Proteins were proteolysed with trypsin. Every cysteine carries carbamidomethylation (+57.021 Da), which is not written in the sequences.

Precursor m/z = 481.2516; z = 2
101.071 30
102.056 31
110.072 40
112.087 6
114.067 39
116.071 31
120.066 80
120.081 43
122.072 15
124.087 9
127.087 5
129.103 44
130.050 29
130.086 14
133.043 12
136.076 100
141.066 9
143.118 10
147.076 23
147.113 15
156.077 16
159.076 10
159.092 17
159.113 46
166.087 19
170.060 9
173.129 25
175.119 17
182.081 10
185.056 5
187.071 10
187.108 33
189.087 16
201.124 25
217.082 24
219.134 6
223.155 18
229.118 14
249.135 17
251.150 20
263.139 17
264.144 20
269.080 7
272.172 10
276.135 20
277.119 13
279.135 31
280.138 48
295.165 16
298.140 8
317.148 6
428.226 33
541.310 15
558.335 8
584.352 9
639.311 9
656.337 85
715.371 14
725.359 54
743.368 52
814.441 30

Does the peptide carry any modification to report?
No modifications to list.

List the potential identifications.
  RDGVLDSVT: 99%

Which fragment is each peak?
* 102.06 = y1-18
* 112.09 = Imm-R-17
* 120.07 = y1
* 201.12 = y2-18
* 219.13 = y2
* 428.23 = b4
* 541.31 = b5
* 639.31 = b6-17
* 656.34 = b6
* 715.37 = a7
* 725.36 = b7-18
* 743.37 = b7